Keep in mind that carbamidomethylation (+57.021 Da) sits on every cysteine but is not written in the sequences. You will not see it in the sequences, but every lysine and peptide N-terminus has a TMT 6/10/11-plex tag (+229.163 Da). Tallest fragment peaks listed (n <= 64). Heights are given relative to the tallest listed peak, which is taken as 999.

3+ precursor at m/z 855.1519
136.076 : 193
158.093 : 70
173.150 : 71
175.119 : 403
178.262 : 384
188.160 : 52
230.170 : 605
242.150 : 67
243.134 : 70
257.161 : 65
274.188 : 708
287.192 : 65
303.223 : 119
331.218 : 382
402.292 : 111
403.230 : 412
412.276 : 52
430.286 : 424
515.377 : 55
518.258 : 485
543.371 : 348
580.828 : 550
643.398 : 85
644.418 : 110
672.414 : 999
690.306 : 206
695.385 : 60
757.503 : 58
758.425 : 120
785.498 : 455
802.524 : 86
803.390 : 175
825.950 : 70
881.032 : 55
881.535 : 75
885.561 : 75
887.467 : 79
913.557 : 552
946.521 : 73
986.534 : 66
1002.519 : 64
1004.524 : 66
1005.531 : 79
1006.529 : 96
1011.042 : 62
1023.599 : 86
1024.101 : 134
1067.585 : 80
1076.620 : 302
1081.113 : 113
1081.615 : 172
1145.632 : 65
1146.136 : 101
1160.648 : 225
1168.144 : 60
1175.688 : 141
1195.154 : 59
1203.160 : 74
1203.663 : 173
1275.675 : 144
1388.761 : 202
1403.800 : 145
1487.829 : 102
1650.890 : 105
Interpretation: TVLELQYVLDKLGDDEVR
Posterior probability: 99%
Alternative assignments: none
Monoisotopic mass: 2562.4311 Da
Cleavages seen: 16 of 17
Observed mass: 2562.434 Da
Assignments:
  136.08 Y immonium
  158.09 y1-NH3
  175.12 y1
  230.17 whole tag
  242.15 internal-LQ
  243.13 internal-LE
  257.16 y2-NH3
  274.19 y2
  303.22 a1
  331.22 b1
  402.29 a2
  403.23 y3
  412.28 b2-H2O
  430.29 b2
  515.38 a3
  518.26 y4
  543.37 b3
  580.83 y8++
  643.40 internal-DKLG
  644.42 a4
  672.41 b4
  690.31 y6
  757.50 a5
  785.50 b5
  803.39 y7
  825.95 y12++
  881.03 b11++
  881.54 b11++ iso1
  885.56 a6
  913.56 b6
  946.52 y14++
  1011.04 y15++
  1023.60 b14++
  1024.10 b14++ iso1
  1067.59 y16++
  1076.62 b7
  1081.11 b15++
  1081.62 b15++ iso1
  1145.63 b16++
  1146.14 b16++ iso1
  1160.65 y8
  1175.69 b8
  1275.68 y9
  1388.76 y10
  1403.80 b10
  1487.83 y11
  1650.89 y12

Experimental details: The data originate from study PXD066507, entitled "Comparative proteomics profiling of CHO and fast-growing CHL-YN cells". The sample was taken from Cricetulus griseus. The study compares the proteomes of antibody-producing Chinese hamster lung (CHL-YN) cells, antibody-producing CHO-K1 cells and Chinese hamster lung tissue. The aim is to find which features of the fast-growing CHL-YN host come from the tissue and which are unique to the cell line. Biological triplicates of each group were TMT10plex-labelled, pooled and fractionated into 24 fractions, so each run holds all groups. Conditions of this sample: tmt channels: CHO-K1-IgG cells, CHL-YN-IgG cells, lung tissue (triplicates); fraction: 12. Cleavage enzyme: trypsin. Mass spectrometer Orbitrap Fusion Lumos, fragmentation HCD.